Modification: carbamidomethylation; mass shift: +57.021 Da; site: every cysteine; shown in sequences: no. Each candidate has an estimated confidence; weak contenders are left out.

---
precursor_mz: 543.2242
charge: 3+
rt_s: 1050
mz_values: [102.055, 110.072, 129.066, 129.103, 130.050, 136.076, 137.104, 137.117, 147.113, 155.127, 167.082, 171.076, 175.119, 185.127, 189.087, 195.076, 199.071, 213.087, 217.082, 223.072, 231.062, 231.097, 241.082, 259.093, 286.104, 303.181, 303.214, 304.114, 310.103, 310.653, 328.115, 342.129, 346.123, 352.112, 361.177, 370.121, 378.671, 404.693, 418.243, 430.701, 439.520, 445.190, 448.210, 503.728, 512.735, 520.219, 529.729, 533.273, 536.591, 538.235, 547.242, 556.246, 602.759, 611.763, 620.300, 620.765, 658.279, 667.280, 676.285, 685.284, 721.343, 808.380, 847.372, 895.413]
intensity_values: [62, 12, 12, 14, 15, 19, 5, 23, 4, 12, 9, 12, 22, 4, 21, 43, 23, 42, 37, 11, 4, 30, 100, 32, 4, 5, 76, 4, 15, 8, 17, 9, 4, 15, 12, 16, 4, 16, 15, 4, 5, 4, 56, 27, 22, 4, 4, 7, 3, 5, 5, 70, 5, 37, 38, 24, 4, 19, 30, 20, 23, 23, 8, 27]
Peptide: EEEESESSTSDDKR, near certain, 99%
Modified residues: none
Share of listed intensity explained: 73%
Protein: Transcription termination factor 4, mitochondrial (MTERF4, Q7Z6M4)
Residues: 323-336
Residues the ladder does not order: none
Ions assigned:
* 102.06 = a1
* 171.08 = internal ST-18
* 175.12 = y1
* 189.09 = internal ST
* 199.07 = internal ES-18
* 217.08 = internal ES
* 231.06 = internal DD
* 231.10 = a2
* 241.08 = b2-18
* 259.09 = b2
* 286.10 = internal SES-18
* 303.21 = y2
* 304.11 = internal SES
* 310.65 = y5^2+
* 328.12 = internal EES-18
* 346.12 = internal EES
* 361.18 = y6^2+
* 370.12 = b3-18
* 404.69 = y7^2+
* 418.24 = y3
* 448.21 = y8^2+
* 503.73 = y9-18^2+
* 512.74 = y9^2+
* 533.27 = y4
* 547.24 = y10-18^2+
* 556.25 = y10^2+
* 611.76 = y11-18^2+
* 620.30 = y5
* 620.77 = y11^2+
* 676.29 = y12-18^2+
* 685.28 = y12^2+
* 721.34 = y6
* 808.38 = y7
* 895.41 = y8

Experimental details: Sample from Homo sapiens. Recorded for this sample: material: formalin-fixed paraffin-embedded tumor tissue; clinical group: diffuse large B-cell lymphoma; mixed: patient tumor and super-SILAC cell line standard; extract: tryptic peptides, strong anion exchange fractionation. Proteins were digested with trypsin. Ions fragmented via HCD.